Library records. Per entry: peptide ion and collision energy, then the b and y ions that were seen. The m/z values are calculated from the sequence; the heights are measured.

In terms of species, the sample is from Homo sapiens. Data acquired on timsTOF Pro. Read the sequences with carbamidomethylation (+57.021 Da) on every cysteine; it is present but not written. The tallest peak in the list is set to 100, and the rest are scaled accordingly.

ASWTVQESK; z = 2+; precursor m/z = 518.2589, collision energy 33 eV
363.187 81 y(3)
446.203 100 b(4)
491.246 24 y(4)
590.314 45 y(5)
691.362 23 y(6)
877.441 49 y(7)
964.473 46 y(8)

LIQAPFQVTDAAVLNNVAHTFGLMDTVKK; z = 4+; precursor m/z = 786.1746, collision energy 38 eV
355.234 81 b(3)
426.271 100 b(4)
475.324 54 y(4)
523.324 28 b(5)
638.840 56 y(11)++
670.392 7 b(6)
721.391 54 y(6)
723.892 64 y(13)++
798.451 74 b(7)
837.935 86 y(15)++
891.497 65 y(8)
894.477 91 y(16)++
897.519 61 b(8)
944.011 77 y(17)++
979.530 51 y(18)++
1038.565 64 y(9)
1072.562 48 y(20)++
1113.594 37 b(10)
1123.086 59 y(21)++
1139.613 26 y(10)
1172.620 31 y(22)++
1276.672 45 y(11)

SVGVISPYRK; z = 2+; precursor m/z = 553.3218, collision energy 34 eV
303.214 37 y(2)
343.198 46 b(4)
563.330 54 y(4)
650.362 38 y(5)
763.446 51 y(6)
862.515 53 y(7)
919.536 100 y(8)

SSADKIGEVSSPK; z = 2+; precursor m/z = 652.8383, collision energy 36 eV
331.198 100 y(3)
361.135 46 b(4)
489.230 64 b(5)
602.314 76 b(6)
646.341 16 y(6)
703.362 41 y(7)
788.378 32 b(8)
816.446 36 y(8)
887.447 44 b(9)
944.541 32 y(9)
974.479 43 b(10)
1059.568 21 y(10)
1217.637 32 y(12)

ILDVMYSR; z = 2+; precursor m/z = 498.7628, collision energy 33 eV
342.202 70 b(3)
425.214 100 y(3)
556.255 76 y(4)
655.323 84 y(5)
770.350 89 y(6)
883.434 46 y(7)

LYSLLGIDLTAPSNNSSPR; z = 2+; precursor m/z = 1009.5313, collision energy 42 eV
364.187 86 b(3)
446.236 8 y(4)
590.355 100 b(5)
647.376 94 b(6)
760.460 64 b(7)
858.406 9 y(8)
875.487 56 b(8)
929.444 79 y(9)
988.571 56 b(9)
1030.491 24 y(10)
1160.656 71 b(11)
1258.602 38 y(12)
1428.708 57 y(14)

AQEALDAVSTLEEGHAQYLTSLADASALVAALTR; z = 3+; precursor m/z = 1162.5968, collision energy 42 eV
389.251 77 y(3)
400.183 72 b(4)
460.288 76 y(4)
513.267 68 b(5)
531.325 100 y(5)
628.294 87 b(6)
630.393 49 y(6)
699.331 70 b(7)
743.477 90 y(7)
786.951 78 y(16)++
798.399 35 b(8)
814.515 44 y(8)
875.916 94 b(17)++
885.431 51 b(9)
901.547 43 y(9)
957.447 50 b(18)++
972.584 60 y(10)
1013.989 78 b(19)++
1036.560 50 y(20)++
1064.513 72 b(20)++
1065.071 83 y(21)++
1087.611 58 y(11)
1099.563 47 b(11)
1108.029 57 b(21)++
1158.648 89 y(12)
1164.571 52 b(22)++
1293.122 69 b(25)++
1336.638 62 b(26)++
1487.262 70 y(29)++
1513.751 40 b(30)++
1549.270 37 b(31)++

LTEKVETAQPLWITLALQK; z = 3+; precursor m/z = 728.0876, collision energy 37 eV
388.255 64 y(3)
459.293 86 y(4)
472.277 20 b(4)
500.769 81 b(9)++
549.295 95 b(10)++
571.345 70 b(5)
572.377 38 y(5)
591.866 100 y(10)++
673.424 92 y(6)
700.388 37 b(6)
786.508 72 y(7)
801.435 61 b(7)
862.485 79 b(15)++
872.472 64 b(8)
972.588 54 y(8)
984.562 55 y(17)++
1000.531 51 b(9)
1182.724 34 y(10)
1210.668 38 b(11)

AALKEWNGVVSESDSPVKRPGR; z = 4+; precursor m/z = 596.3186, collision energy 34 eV
307.198 63 y(5)++
329.193 31 y(3)
384.261 15 b(4)
448.775 48 y(8)++
485.261 46 b(9)++
513.303 27 b(5)
534.795 38 b(10)++
549.804 100 y(10)++
614.326 45 y(11)++
642.833 50 b(12)++
657.842 78 y(12)++
699.382 34 b(6)
707.376 63 y(13)++
809.510 25 y(7)
813.425 23 b(7)
1011.569 31 y(9)

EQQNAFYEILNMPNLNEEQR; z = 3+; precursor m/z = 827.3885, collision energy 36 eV
303.178 19 y(2)
386.167 11 b(3)
432.220 15 y(3)
451.720 15 y(7)++
500.210 9 b(4)
500.246 61 y(8)++
561.263 28 y(4)
565.767 31 y(9)++
571.247 42 b(5)
622.788 17 y(10)++
675.306 43 y(5)
679.330 11 y(11)++
718.315 53 b(6)
735.872 19 y(12)++
788.390 17 y(6)
800.393 12 y(13)++
881.379 32 b(7)
881.925 19 y(14)++
902.433 24 y(7)
990.978 12 y(16)++
999.485 100 y(8)
1010.421 34 b(8)
1047.999 10 y(17)++
1112.029 4 y(18)++
1123.505 13 b(9)
1130.526 30 y(9)
1236.589 9 b(10)
1244.569 38 y(10)
1350.632 8 b(11)
1357.653 4 y(11)
1481.673 4 b(12)

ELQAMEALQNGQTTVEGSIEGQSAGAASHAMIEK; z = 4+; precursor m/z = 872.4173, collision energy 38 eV
371.193 41 b(3)
728.376 63 y(6)
872.420 100 y(18)++
957.482 61 y(9)
1014.492 67 b(9)
1014.504 92 y(10)
1151.553 69 y(23)++

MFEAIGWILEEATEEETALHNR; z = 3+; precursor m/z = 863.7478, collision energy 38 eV
289.162 81 y(2)
408.159 57 b(3)
426.221 69 y(3)
479.196 48 b(4)
485.241 100 y(8)++
539.305 66 y(4)
592.280 62 b(5)
600.286 80 y(10)++
610.342 34 y(5)
649.301 27 b(6)
700.326 68 y(12)++
711.390 42 y(6)
764.847 60 y(13)++
821.389 66 y(14)++
835.381 80 b(7)
877.931 63 y(15)++
969.475 70 y(8)
970.971 73 y(16)++
999.482 51 y(17)++
1056.024 52 y(18)++
1091.542 80 y(19)++
1098.517 40 y(9)
1156.064 44 y(20)++
1199.565 62 y(10)
1229.598 35 y(21)++
1270.602 24 y(11)
1399.645 55 y(12)

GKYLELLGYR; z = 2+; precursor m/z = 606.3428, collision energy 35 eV
349.187 100 b(3)
395.204 66 y(3)
508.288 19 y(4)
750.414 69 y(6)
863.499 49 y(7)
1026.562 94 y(8)